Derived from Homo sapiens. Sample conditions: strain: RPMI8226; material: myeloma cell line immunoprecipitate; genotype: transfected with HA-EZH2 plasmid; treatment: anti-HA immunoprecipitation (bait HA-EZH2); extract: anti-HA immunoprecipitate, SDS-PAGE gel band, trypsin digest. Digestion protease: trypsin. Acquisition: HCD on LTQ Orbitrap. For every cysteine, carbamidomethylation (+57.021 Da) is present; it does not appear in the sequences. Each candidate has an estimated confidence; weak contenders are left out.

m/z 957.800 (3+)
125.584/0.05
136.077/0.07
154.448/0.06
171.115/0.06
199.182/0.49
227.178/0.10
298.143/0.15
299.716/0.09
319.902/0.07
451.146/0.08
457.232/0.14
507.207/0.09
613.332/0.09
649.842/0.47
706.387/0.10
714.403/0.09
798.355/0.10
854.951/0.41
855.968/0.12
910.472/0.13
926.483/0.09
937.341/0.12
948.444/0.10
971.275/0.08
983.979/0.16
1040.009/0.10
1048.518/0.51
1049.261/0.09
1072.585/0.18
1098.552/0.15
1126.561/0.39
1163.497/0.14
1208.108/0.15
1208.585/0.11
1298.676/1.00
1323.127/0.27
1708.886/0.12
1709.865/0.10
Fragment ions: {"613.332": "y5", "714.403": "y6 +T", "1072.585": "y10", "1298.676": "y12 +PE", "649.842": "y12^2", "706.387": "y13^2 +L", "1708.886": "y16 +PAE", "854.951": "y16^2", "983.979": "y18^2 +EE", "1048.518": "y19^2 +E", "1126.561": "y21^2 +GV", "1208.108": "y22^2 +Y", "1323.127": "y24^2 +DD", "227.178": "b2 +LI", "457.232": "b4 +DD", "1163.497": "b10", "910.472": "y17-18^2", "1040.009": "y19-17^2", "199.182": "a2", "298.143": "EPA internal", "451.146": "DDYG internal", "136.077": "immonium Y"}
Best match: LIDDYGVEEEPAELPEGTSLTVD[-18.0106]NKR
ID confidence: very low
Not ruled out: LIDDYGVEEEPAELPEGTSLT[-18.0106]VDNKR - very low
Same sequence; the site is what is uncertain.
Measured neutral mass: 2870.378 Da